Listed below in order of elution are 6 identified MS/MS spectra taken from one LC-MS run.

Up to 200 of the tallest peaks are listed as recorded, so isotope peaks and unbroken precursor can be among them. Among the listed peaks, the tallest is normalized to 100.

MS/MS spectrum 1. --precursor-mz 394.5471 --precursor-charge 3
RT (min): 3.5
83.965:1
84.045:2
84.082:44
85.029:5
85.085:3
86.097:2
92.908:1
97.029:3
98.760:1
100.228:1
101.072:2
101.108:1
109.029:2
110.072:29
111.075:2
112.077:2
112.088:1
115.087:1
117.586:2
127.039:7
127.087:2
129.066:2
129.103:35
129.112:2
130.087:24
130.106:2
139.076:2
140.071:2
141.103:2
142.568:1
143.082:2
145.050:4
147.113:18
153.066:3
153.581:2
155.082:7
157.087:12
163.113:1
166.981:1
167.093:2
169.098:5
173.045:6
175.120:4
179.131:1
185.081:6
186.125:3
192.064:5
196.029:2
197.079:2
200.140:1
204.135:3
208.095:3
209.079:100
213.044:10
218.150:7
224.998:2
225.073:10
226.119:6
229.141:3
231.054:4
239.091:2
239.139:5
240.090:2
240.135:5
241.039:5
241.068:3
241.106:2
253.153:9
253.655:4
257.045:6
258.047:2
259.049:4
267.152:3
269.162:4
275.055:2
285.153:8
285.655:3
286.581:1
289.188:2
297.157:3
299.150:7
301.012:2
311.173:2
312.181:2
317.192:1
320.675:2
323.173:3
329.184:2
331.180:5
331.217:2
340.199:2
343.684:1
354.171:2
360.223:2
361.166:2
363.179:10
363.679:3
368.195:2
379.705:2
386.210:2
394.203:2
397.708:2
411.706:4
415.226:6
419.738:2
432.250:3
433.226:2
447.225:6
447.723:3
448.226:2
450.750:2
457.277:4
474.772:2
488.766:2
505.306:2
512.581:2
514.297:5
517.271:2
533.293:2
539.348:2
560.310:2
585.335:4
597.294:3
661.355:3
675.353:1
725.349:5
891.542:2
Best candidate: M(ox)GRVHAGPAAAK (prob. 99%)
Elemental formula: C49H84N18O14S
Monoisotopic mass: 1180.6135 Da
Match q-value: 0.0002
Taxon: Nitrospira moscoviensis
Assigned peaks:
84.08 K-NH3 immonium
85.09 K-NH3 immonium 13C
101.11 K immonium
110.07 H immonium
111.08 H immonium 13C
112.09 R-NH3 immonium
129.10 y1-H2O
129.11 R immonium
130.09 y1-NH3
130.11 y1-H2O 13C
147.11 y1
200.14 y2-H2O
218.15 y2
226.12 internal AGP
229.14 y5(2+)
240.14 internal PAA
289.19 y3
297.16 internal AGPA
299.15 b5(2+)
311.17 internal PAAA
354.17 b7-H2O(2+)
360.22 y4
361.17 b3
363.18 b7(2+)
363.68 b7(2+) 13C
411.71 b8(2+)
447.23 b9(2+)
447.72 b9(2+) 13C
448.23 b9(2+) 13C2
457.28 y5
514.30 y6
533.29 b5-CH4SO
585.34 y7
597.29 b5
661.36 b7-CH4SO
725.35 b7

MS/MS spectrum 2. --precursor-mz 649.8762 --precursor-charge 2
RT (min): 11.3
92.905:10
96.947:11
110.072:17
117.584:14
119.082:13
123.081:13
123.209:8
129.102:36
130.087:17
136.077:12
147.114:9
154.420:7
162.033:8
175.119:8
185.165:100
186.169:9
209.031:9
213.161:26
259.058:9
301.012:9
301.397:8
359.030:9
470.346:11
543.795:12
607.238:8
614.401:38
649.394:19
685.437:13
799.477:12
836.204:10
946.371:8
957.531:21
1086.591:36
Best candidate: LVEGTNAPTRLK (prob. 99%)
Elemental formula: C56H99N17O18
Monoisotopic mass: 1297.7354 Da
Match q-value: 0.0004
Taxon: Nitrospira moscoviensis
Assigned peaks:
129.10 y1-H2O
130.09 y1-NH3
147.11 y1
185.17 a2
186.17 a2 13C
213.16 b2
543.80 y10(2+)
614.40 y5
685.44 y6
799.48 y7
957.53 y9
1086.59 y10

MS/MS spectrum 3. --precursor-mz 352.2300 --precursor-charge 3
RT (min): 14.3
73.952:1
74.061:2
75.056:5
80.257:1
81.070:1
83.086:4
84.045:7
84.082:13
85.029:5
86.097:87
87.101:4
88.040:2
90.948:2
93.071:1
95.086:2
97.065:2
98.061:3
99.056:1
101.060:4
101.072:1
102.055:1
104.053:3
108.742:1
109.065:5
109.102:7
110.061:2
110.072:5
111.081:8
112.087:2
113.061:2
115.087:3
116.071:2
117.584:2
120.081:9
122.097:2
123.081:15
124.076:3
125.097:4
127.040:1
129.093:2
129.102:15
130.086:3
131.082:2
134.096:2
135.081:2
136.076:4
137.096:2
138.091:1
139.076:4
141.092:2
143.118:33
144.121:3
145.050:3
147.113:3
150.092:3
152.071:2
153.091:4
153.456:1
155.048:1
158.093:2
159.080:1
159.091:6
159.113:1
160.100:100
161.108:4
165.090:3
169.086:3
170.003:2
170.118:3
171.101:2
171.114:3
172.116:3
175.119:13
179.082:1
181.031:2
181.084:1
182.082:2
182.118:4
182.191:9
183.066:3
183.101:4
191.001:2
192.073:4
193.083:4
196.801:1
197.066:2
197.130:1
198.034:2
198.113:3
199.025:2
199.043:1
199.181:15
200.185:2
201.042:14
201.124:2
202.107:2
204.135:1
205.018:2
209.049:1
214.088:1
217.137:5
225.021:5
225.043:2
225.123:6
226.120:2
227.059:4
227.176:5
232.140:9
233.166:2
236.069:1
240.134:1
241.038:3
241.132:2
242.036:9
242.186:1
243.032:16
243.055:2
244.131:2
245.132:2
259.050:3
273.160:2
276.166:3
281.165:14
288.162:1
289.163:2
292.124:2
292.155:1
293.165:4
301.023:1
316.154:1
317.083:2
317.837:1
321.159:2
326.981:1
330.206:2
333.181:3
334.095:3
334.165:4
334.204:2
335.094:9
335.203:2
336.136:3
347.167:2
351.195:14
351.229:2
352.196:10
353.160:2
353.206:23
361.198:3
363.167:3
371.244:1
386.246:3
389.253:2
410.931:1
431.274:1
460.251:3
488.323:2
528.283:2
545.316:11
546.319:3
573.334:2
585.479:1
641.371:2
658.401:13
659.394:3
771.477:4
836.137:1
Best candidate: GIILLNQKR (prob. 99%)
Elemental formula: C47H87N15O12
Monoisotopic mass: 1053.6659 Da
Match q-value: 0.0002
Taxon: Nitrospira moscoviensis
Assigned peaks:
84.05 Q-NH3 immonium
84.08 K-NH3 immonium
86.10 L/I immonium
87.10 L/I immonium 13C
101.07 Q immonium
112.09 R-NH3 immonium
143.12 a2
144.12 a2 13C
158.09 y1-NH3
171.11 b2
175.12 y1
273.16 y4(2+)
386.25 y6(2+)
431.27 y3
545.32 y4
546.32 y4 13C
641.37 y5-NH3
658.40 y5

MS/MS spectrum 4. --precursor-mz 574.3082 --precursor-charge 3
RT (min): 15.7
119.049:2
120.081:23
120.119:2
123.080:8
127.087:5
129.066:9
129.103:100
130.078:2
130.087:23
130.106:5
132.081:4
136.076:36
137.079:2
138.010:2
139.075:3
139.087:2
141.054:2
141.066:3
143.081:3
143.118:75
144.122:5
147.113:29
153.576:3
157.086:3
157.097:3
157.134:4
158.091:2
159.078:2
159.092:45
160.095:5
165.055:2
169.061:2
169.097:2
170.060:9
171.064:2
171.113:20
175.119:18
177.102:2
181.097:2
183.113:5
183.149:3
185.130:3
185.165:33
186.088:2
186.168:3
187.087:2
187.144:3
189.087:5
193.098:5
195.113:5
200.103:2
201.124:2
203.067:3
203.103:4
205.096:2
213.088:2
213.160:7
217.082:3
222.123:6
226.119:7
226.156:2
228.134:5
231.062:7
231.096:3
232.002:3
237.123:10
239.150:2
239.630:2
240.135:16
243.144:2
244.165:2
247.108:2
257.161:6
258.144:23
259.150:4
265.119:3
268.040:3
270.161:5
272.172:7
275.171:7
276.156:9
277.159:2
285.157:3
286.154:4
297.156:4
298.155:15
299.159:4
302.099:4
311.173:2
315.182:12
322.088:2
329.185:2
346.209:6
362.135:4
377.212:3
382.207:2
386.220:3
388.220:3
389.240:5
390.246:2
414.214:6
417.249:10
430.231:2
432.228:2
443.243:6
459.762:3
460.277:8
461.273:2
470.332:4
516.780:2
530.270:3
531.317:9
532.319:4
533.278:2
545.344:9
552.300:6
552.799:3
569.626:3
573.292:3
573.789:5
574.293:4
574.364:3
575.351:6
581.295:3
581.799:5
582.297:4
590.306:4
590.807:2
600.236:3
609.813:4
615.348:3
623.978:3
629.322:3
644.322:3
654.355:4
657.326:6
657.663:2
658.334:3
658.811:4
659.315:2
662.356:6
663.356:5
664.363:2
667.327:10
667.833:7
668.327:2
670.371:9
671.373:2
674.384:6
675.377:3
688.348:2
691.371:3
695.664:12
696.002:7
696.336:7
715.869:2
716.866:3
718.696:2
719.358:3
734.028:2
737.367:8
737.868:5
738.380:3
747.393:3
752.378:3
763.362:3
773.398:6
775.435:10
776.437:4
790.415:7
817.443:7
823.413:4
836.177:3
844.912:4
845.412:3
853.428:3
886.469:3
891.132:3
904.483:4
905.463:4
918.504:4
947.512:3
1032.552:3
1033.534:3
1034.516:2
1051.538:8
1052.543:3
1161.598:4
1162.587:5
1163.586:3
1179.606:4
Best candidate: AGVWKQFETEKAAQK (prob. 99%)
Elemental formula: C78H121N21O23
Monoisotopic mass: 1719.8944 Da
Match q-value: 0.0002
Taxon: Nitrospira moscoviensis
Assigned peaks:
120.08 F immonium
129.07 b2
129.10 y1-H2O
130.09 y1-NH3
130.11 y1-H2O 13C
147.11 y1
159.09 W immonium
160.10 W immonium 13C
228.13 b3
257.16 y2-H2O
258.14 y2-NH3
259.15 y2-NH3 13C
275.17 y2
329.19 y3-NH3
346.21 y3
386.22 a4
388.22 y7(2+)
414.21 b4
417.25 y4
430.23 internal TEKA
443.24 internal WKQ
533.28 internal KQFE
545.34 y5
581.30 y10-H2O(2+)
581.80 y10-NH3(2+)
582.30 y10-NH3(2+) 13C
590.31 y10(2+)
590.81 y10(2+) 13C
644.32 b11-NH3(2+)
654.36 y11(2+)
670.37 b6
671.37 b6 13C
674.38 y6
688.35 b12(2+)
738.38 y12-H2O(2+)
747.39 y12(2+)
775.44 y7
776.44 y7 13C
817.44 b7
886.47 y8-H2O
904.48 y8
1033.53 y9-H2O
1034.52 y9-NH3
1051.54 y9
1052.54 y9 13C
1161.60 y10-H2O
1162.59 y10-NH3
1163.59 y10-NH3 13C
1179.61 y10

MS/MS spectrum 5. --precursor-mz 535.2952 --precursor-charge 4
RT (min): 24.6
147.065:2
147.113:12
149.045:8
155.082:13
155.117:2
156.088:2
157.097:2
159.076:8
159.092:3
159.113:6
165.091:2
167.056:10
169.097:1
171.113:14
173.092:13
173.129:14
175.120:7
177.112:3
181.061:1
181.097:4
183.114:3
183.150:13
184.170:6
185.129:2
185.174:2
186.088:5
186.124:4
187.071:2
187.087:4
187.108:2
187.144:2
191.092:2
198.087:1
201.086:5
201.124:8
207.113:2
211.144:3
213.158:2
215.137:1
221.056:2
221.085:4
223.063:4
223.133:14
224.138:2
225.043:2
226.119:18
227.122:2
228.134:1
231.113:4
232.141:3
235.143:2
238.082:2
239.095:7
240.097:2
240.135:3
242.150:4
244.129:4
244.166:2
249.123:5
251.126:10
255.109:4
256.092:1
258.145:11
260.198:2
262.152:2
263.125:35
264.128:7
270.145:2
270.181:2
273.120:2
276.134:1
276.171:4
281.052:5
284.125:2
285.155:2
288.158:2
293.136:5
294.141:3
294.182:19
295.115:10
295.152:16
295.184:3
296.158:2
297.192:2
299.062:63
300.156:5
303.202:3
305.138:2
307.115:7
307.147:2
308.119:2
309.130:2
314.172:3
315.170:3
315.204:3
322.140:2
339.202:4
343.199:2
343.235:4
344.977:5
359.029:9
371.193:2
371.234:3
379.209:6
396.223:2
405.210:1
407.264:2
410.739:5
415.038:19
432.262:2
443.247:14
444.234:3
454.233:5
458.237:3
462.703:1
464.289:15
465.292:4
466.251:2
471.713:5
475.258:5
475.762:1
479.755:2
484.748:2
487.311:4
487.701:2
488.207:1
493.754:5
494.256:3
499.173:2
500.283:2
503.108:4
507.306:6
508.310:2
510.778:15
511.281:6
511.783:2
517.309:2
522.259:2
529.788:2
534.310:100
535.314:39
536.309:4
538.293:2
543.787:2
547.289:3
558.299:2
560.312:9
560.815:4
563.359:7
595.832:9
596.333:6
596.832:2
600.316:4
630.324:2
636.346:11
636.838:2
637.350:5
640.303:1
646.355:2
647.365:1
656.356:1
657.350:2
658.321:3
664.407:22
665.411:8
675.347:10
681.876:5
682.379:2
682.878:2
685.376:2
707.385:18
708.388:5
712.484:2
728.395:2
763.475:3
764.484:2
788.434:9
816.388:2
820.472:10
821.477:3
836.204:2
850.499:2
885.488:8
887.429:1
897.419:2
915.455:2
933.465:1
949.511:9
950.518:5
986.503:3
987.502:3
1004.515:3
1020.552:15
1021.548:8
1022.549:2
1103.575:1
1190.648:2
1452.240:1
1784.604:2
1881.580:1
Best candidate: EFKKDGEVAVGQSVTVGIFK (prob. 90%)
Elemental formula: C97H156N24O30
Monoisotopic mass: 2137.1419 Da
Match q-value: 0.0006
Taxon: Nitrospira moscoviensis
Assigned peaks:
147.11 y1
249.12 a2
276.17 y2-H2O
294.18 y2
295.18 y2 13C
405.21 b3
407.26 y3
458.24 b8-H2O(2+)
464.29 y4
465.29 y4 13C
493.75 b9-H2O(2+)
494.26 b9-H2O(2+) 13C
543.79 b10-NH3(2+)
563.36 y5
630.32 b5-H2O
664.41 y6
665.41 y6 13C
763.48 y7
764.48 y7 13C
816.39 b7-H2O
850.50 y8
915.46 b8-H2O
933.47 b8
986.50 b9-H2O
987.50 b9-H2O 13C
1004.52 b9
1103.58 b10

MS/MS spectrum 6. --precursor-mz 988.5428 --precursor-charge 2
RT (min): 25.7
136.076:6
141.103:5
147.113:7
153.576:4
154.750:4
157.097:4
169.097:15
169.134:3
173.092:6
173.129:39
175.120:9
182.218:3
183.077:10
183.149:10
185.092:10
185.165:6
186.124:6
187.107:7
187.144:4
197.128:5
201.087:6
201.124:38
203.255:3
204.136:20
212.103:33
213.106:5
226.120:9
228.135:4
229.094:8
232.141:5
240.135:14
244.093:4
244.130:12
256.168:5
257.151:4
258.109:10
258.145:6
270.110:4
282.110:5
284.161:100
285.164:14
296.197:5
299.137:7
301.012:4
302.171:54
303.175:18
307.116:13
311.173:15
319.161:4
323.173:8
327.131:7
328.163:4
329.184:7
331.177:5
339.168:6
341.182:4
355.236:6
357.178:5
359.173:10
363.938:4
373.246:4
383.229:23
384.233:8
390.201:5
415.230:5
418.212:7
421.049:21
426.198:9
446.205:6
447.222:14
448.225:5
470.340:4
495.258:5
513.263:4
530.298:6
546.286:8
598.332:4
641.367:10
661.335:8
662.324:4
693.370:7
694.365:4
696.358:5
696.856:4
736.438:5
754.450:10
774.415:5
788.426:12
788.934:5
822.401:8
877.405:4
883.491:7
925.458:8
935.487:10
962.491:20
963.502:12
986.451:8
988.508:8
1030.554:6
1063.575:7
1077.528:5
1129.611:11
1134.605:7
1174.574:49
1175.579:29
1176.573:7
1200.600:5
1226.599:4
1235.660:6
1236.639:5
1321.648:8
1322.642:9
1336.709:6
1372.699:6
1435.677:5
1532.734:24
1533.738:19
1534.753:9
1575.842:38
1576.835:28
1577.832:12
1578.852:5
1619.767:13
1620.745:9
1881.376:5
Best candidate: SLTVPAATTAKIEFVGADGK (prob. 99%)
Elemental formula: C88H146N22O29
Monoisotopic mass: 1975.0626 Da
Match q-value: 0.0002
Taxon: Nitrospira moscoviensis
Assigned peaks:
147.11 y1
173.13 a2
186.12 y2-H2O
187.11 y2-NH3
201.12 b2
204.14 y2
226.12 internal AAT-H2O
228.14 internal VGA
240.14 internal PAA
244.09 internal GAD
244.13 internal AAT
284.16 b3-H2O
285.16 b3-H2O 13C
302.17 b3
303.18 b3 13C
319.16 y3
341.18 internal PAAT
383.23 b4-H2O
384.23 b4-H2O 13C
390.20 y4
447.22 y5
448.23 y5 13C
546.29 y6
693.37 y7
788.43 y16(2+)
788.93 y16(2+) 13C
822.40 y8
935.49 y9
1063.58 y10
1134.61 y11
1235.66 y12
1336.71 y13
1575.84 y16
1576.84 y16 13C
1577.83 y16 13C2

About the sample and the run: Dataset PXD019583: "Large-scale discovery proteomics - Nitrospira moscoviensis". Sample organism: Nitrospira moscoviensis. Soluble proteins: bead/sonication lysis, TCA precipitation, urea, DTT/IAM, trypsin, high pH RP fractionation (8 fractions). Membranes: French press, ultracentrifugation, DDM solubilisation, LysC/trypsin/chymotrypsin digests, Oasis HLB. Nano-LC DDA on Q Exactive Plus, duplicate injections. Sample conditions: strain: M-1; genome: NZ_CP011801.1; material: cells; medium: NOB mineral salts medium with nitrite; setting: membrane bioreactor, steady state; extract: membrane protein fraction (DDM solubilised). Protease used: trypsin.